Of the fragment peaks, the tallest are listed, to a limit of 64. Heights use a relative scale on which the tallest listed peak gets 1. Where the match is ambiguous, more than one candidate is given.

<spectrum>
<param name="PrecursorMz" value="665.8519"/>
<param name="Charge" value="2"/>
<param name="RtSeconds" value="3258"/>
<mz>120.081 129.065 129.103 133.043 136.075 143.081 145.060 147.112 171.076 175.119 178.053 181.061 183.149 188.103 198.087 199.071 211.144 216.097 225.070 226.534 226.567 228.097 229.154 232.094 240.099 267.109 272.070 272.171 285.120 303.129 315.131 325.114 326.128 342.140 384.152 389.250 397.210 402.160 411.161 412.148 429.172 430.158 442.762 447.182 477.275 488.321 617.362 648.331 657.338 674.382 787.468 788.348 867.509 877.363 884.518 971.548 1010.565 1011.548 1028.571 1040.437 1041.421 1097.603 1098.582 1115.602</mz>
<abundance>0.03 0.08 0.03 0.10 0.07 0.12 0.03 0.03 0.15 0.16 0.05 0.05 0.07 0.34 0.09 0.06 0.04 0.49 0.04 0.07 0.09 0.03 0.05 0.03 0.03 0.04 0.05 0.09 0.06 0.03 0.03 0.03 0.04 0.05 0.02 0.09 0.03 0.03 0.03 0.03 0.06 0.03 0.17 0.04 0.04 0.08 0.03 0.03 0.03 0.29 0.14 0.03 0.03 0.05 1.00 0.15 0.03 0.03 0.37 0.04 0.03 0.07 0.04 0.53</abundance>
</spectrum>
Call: NTSGSPLGEVTIR - very high
Chemical formula: C55H95N17O21; Intensity explained: 73%; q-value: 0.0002; From protein: GLUG domain-containing protein (CBS1_07545, A0ABX5QT97); Neutral mass: 1329.689 Da; Residues whose order the peaks leave open: N1-T2, T11-I12
Fragment assignments:
mz,ion
175.119,y1
389.250,y3
488.321,y4
617.362,y5
674.382,y6
787.468,y7
884.518,y8
442.762,y8^2
971.548,y9
1028.571,y10
1115.602,y11
216.097,b2
303.129,b3
447.182,b5
477.275,y9-H2O^2
1010.565,y10-H2O
1011.548,y10-NH3
1098.582,y11-NH3
198.087,b2-H2O
199.071,b2-NH3
285.120,b3-H2O
342.140,b4-H2O
429.172,b5-H2O
430.158,b5-NH3
188.103,a2
657.338,parent-NH3^2
145.060,int. SG
183.149,int. PL-CO
211.144,int. PL
232.094,int. SGS
397.210,int. PLGE

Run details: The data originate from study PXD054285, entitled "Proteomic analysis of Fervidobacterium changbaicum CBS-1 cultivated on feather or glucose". organism=Fervidobacterium changbaicum. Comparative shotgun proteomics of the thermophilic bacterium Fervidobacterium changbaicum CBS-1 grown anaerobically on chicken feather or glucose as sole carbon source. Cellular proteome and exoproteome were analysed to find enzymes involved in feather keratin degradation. Conditions of this sample: strain: CBS-1; genome: CP026721. Proteolysis was carried out with trypsin. The instrument used was Orbitrap Exploris 480.